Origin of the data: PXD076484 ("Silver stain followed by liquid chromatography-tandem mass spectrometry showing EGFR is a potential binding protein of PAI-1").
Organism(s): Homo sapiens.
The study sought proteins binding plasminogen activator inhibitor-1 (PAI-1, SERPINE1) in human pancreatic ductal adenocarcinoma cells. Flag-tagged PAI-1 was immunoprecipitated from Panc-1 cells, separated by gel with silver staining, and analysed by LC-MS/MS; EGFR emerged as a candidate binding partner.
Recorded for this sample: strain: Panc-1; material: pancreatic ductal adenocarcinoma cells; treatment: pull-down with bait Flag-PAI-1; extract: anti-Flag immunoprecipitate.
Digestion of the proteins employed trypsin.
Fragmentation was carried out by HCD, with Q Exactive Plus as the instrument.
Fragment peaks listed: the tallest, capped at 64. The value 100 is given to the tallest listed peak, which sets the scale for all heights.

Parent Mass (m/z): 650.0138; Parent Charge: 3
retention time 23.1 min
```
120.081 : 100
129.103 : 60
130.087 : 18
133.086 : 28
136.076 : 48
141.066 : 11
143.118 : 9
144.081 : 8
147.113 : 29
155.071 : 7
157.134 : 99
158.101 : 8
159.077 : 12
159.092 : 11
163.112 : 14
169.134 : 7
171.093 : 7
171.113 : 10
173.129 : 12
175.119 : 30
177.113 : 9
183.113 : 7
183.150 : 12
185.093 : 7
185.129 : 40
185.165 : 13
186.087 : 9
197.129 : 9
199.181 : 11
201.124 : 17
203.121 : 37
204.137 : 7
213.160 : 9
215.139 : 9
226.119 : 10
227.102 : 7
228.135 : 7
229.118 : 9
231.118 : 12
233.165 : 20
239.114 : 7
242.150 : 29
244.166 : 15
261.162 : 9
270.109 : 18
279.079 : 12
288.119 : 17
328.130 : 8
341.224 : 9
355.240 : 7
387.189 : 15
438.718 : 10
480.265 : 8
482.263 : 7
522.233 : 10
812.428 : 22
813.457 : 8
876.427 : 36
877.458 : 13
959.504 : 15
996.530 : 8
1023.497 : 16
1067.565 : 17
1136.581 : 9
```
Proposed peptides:
  ALGTEVIQLFPEKGNM(+15.99)GK (90%)
Molecular formula: C86H142N22O27S; Monoisotopic mass: 1947.0135 Da; Mass error: +3.1 ppm; Explained intensity: 49%; Bond coverage: 8 of 17; Source protein: Apoptosis-inducing factor 1, mitochondrial (AIFM1, O95831); Protein positions: 325-342; Taxon: Homo sapiens; Observed mass: 1947.020 Da
Annotation: 147.113 -> y1, 204.137 -> y2, 522.233 -> y5, 876.427 -> y8, 438.718 -> y8++, 1023.497 -> y9, 1136.581 -> y10, 185.129 -> b2, 242.150 -> b3, 129.103 -> y1-H2O, 130.087 -> y1-NH3, 812.428 -> y8-CH4SO, 959.504 -> y9-CH4SO, 157.134 -> a2, 270.109 -> int GTE-H2O, 288.119 -> int GTE, 387.189 -> int GTEV, 120.081 -> imm(F)